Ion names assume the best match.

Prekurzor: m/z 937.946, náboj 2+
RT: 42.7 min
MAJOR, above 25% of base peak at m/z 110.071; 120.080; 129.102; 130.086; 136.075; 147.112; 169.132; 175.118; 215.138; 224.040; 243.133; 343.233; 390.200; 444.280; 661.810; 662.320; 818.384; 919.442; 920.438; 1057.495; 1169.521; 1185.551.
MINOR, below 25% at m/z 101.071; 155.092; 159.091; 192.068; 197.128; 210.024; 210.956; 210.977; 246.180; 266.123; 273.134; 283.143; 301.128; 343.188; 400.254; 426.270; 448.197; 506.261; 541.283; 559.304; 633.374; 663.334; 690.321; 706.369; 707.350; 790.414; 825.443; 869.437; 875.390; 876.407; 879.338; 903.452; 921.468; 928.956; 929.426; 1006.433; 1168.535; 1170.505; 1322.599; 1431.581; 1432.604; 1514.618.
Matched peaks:
- 101.071: imm Q
- 110.071: imm H
- 120.080: imm F
- 129.102: y1-H2O
- 130.086: y1-NH3
- 136.075: imm Y
- 147.112: y1
- 169.132: PV-CO internal
- 197.128: PV internal
- 215.138: a2
- 243.133: b2
- 246.180: y2
- 266.123: HQ internal
- 273.134: YH-CO internal
- 301.128: YH internal
- 343.233: y3
- 390.200: b3
- 426.270: y4-H2O
- 444.280: y4
- 448.197: FYH internal
- 559.304: y5
- 661.810: y11^2
- 690.321: b5
- 706.369: y6
- 818.384: b6
- 869.437: y7
- 875.390: b7
- 929.426: precursor-NH3^2
- 1006.433: b8
- 1057.495: y9
- 1168.535: y10-NH3
- 1185.551: y10
- 1322.599: y11
- 1431.581: b11
- 1514.618: b12-H2O
Proposed sequence: LEFYHQGMYFDTPVK
ID confidence: 0.99
PTMs: none | Chemical formula: C89H123N19O24S | Monoisotopic mass: 1873.8709 Da | Bond coverage: 13 of 14 | Measured neutral mass: 1873.877 Da

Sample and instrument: The protease used was trypsin. Acquisition instrument: Q Exactive HF.